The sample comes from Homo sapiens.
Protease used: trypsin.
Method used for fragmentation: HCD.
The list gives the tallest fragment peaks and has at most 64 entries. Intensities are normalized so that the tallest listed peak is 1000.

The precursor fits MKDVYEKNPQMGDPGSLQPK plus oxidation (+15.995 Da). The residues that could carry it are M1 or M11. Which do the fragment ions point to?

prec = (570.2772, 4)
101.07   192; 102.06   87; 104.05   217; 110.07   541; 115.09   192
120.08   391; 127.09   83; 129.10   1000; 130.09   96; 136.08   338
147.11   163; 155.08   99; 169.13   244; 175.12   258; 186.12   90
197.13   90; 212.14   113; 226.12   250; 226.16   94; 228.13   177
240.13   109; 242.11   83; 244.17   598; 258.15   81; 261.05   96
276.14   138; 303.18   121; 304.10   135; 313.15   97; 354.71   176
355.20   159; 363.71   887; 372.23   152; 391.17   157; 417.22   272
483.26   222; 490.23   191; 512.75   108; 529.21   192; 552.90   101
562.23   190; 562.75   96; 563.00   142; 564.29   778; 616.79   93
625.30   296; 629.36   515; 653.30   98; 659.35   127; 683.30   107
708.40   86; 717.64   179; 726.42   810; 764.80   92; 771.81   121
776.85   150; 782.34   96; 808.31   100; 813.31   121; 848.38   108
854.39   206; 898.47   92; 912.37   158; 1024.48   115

M(ox)KDVYEKNPQMGDPGSLQPK, modified at M1. b3 at 391.17, b4 at 490.23 and b10++ at 625.30 will fit M1 but will not fit M11.

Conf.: 99%
Identified fragments: 147.11 (y1), 244.17 (y2), 372.23 (y3), 629.36 (y6), 726.42 (y7), 363.71 (y7++), 898.47 (y9), 276.14 (b2), 391.17 (b3), 490.23 (b4), 653.30 (b5), 782.34 (b6), 1024.48 (b8), 512.75 (b8++), 625.30 (b10++), 776.85 (b13++), 129.10 (y1-H2O), 130.09 (y1-NH3), 226.16 (y2-H2O), 355.20 (y3-NH3), 708.40 (y7-H2O), 354.71 (y7-H2O++), 212.14 (b2-CH4SO), 616.79 (b10-NH3++), 127.09 (internal-PG-CO), 155.08 (internal-PG), 226.12 (internal-PQ), 240.13 (internal-EK-H2O), 242.11 (internal-PGS), 258.15 (internal-EK), 304.10 (internal-MGD), 483.26 (internal-PGSLQ), 529.21 (internal-PQMGD), 101.07 (immonium Q), 102.06 (immonium E), 104.05 (immonium M), 136.08 (immonium Y)